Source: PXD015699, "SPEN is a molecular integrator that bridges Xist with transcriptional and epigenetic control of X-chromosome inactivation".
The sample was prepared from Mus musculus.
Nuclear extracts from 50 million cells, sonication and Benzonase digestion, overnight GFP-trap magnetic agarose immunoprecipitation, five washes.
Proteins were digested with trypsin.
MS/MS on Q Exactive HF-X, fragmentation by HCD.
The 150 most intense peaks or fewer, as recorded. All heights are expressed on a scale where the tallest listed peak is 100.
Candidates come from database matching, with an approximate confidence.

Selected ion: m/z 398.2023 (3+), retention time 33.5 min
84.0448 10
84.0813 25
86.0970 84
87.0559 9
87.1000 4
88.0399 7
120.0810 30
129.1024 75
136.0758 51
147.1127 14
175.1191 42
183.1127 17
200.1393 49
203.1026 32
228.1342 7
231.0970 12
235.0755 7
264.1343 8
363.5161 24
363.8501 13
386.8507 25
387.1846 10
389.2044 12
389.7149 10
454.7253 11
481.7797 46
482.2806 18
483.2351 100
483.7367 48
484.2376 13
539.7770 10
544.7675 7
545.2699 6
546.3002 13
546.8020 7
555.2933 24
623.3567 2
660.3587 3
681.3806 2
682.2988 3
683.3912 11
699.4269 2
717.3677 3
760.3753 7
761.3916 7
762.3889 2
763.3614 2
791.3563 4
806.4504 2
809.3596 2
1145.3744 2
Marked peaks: y1+ +R (175.1191) | y6++ (389.2044) | y7++ +M (454.7253) | y8++ +G (483.2351) | y9++ +L (539.7770) | b2+ +NL (228.1342) | y6-NH3+ (760.3753) | a1+ (87.0559) | a2+ (200.1393) | imm(E-H2O) (84.0448) | imm(L/I) (86.0970) | imm(L/I) iso1 (87.1000) | y8++ iso1 (483.7367) | y8++ iso2 (484.2376)
Best match: NLGMSMRVER
Match probability: 99%
Calculated mass: 1191.5852 Da; Precursor error: -0.1 ppm; Cleavages seen: 5 of 9; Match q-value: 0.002; Species: Mus musculus; Observed mass: 1191.585 Da; Order not fixed by the main ion series: S5-E9